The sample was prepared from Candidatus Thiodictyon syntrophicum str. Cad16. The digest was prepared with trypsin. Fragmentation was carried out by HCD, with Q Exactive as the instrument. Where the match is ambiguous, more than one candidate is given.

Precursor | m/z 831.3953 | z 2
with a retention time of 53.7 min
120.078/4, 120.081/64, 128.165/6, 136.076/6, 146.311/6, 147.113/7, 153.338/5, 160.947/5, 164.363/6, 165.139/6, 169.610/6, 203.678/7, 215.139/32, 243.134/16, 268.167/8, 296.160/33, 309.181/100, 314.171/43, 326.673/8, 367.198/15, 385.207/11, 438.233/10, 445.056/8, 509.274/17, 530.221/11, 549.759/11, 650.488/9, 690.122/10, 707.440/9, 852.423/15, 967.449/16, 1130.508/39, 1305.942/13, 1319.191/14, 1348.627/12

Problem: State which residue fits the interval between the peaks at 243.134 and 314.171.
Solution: The match is alanine (A): gap 71.037, residue mass 71.037.

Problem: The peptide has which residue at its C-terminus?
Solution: Lysine, i.e. K.

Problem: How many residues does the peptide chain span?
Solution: Length: 14 residues.

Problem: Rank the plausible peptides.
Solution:
  ELAAFYDSQQAQYK | confident

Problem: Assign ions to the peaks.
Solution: imm(F) at 120.081 | b3 at 314.171 | y9 at 1130.508 | b3-18 at 296.160 | a2 at 215.139 | y4 at 509.274 | b2 at 243.134 | y8 at 967.449 | b4-18 at 367.198 | y7 at 852.423 | y11 at 1348.627 | b4 at 385.207 | y3 at 438.233 | y1 at 147.113 | imm(Y) at 136.076

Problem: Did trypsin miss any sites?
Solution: It has none.

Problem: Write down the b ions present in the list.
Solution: b2, b3 and b4.